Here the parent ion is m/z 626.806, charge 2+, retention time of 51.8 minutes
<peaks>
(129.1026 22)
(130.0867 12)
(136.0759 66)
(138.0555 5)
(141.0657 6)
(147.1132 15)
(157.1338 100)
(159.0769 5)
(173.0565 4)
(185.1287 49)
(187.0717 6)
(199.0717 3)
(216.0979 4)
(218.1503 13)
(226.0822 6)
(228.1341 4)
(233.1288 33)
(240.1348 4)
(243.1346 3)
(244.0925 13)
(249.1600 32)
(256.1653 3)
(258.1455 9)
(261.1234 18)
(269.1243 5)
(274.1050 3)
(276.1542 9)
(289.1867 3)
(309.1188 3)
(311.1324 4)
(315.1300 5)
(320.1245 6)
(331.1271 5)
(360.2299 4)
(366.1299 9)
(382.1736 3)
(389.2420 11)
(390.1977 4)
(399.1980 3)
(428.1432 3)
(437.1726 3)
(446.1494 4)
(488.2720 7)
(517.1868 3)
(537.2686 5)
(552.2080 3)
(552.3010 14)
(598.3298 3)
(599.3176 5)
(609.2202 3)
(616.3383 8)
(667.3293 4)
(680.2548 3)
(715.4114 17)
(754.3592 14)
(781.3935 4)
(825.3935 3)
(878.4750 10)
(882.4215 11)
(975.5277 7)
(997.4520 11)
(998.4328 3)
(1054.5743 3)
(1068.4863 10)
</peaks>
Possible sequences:
1. ALADGASDYLEK: 99%
Modifications: none
Formula: C54H85N13O21
Theoretical neutral mass: 1251.5983 Da
From protein: DNA mismatch repair protein MutS (mutS, B4F220)
Position in protein: 439-450
Organism: Proteus mirabilis
Neutral mass: 1251.597 Da
Assigned peaks:
<peaks>
(129.1026 22) [y1-H2O]
(130.0867 12) [y1-NH3]
(136.0759 66) [imm. Y]
(138.0555 5) [?]
(141.0657 6) [int. AS-H2O]
(147.1132 15) [y1]
(157.1338 100) [a2]
(159.0769 5) [int. AS]
(173.0565 4) [int. DG]
(185.1287 49) [b2]
(187.0717 6) [int. AD]
(199.0717 3) [?]
(216.0979 4) [int. GAS]
(218.1503 13) [?]
(226.0822 6) [?]
(228.1341 4) [?]
(233.1288 33) [?]
(240.1348 4) [?]
(243.1346 3) [int. LE]
(244.0925 13) [int. ADG]
(249.1600 32) [?]
(256.1653 3) [b3]
(258.1455 9) [y2-H2O]
(261.1234 18) [?]
(269.1243 5) [?]
(274.1050 3) [int. ASD]
(276.1542 9) [y2]
(289.1867 3) [?]
(309.1188 3) [?]
(311.1324 4) [?]
(315.1300 5) [int. ADGA]
(320.1245 6) [?]
(331.1271 5) [int. DGAS]
(360.2299 4) [?]
(366.1299 9) [int. SDY]
(382.1736 3) [?]
(389.2420 11) [y3]
(390.1977 4) [?]
(399.1980 3) [?]
(428.1432 3) [?]
(437.1726 3) [?]
(446.1494 4) [?]
(488.2720 7) [?]
(517.1868 3) [?]
(537.2686 5) [?]
(552.2080 3) [?]
(552.3010 14) [y4]
(598.3298 3) [?]
(599.3176 5) [?]
(609.2202 3) [?]
(616.3383 8) [?]
(667.3293 4) [y5]
(680.2548 3) [?]
(715.4114 17) [?]
(754.3592 14) [y6]
(781.3935 4) [?]
(825.3935 3) [y7]
(878.4750 10) [?]
(882.4215 11) [y8]
(975.5277 7) [?]
(997.4520 11) [y9]
(998.4328 3) [?]
(1054.5743 3) [?]
(1068.4863 10) [y10]
</peaks>
Likely also present: YLPYVQQAAAK [z=2] - y2 218.15, y3 289.19, b4 537.27, y6 616.34, y7 715.41, y8 878.48, y9 975.53

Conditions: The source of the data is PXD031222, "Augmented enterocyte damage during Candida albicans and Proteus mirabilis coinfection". Species in the dataset: Candida albicans and Proteus mirabilis HI4320. The sample: strain: HI4320; medium: KBM cell culture medium; treatment: none (unconditioned medium); time: 5 h. Digestion protease: trypsin. Instrument | Q Exactive HF.